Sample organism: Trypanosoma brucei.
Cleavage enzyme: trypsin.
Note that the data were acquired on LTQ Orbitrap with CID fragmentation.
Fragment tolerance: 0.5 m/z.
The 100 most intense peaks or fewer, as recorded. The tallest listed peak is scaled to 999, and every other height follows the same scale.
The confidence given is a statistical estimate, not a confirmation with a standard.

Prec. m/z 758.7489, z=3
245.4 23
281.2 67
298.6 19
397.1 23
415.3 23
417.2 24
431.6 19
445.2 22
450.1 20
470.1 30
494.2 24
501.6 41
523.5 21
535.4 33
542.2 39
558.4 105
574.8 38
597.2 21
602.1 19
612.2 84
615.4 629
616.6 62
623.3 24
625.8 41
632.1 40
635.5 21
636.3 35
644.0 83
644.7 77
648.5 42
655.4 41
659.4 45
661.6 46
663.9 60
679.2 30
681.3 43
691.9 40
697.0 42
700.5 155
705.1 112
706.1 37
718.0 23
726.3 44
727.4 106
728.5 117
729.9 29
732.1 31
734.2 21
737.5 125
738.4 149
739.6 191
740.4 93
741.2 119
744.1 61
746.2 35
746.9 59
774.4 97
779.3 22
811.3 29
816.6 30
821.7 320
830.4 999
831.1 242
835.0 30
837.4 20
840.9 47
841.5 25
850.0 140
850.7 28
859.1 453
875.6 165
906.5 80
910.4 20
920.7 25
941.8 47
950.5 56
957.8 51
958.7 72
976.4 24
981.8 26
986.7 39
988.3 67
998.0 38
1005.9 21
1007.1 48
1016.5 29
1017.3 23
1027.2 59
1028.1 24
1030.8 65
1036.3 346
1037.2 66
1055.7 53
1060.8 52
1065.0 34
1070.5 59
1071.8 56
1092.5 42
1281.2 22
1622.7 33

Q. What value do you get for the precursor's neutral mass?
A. In daltons, 2273.225, from (m/z − 1.00728) × 3.

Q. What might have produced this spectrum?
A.
1) AGLSRPNSPTASFLFLGPTGVGK | almost certain

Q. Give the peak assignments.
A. 830.4 -> b16 2+, 615.4 -> y7, 859.1 -> b17 2+, 1036.3 -> b21 2+, 821.7 -> b16-H2O 2+, 875.6 -> y9, 700.5 -> b14 2+, 850.0 -> b17-H2O 2+, 737.5 -> y15-H2O 2+, 728.5 -> y8, 558.4 -> y6, 774.4 -> b15 2+, 612.2 -> y12 2+, 644.0 -> b13 2+, 986.7 -> b20 2+

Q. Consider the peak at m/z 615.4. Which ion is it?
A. For m/z 615.4, the assignment is y7: the last 7 residues (GPTGVGK), charge 1+.

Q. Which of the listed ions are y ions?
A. y6, y7, y8, y9 and y12.

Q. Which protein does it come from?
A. Heat shock protein 100 (HSP100, P31543), residues 587 to 609.

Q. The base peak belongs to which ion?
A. At m/z 830.4: b16 2+, corresponding to the first 16 residues (AGLSRPNSPTASFLFL), charge 2+.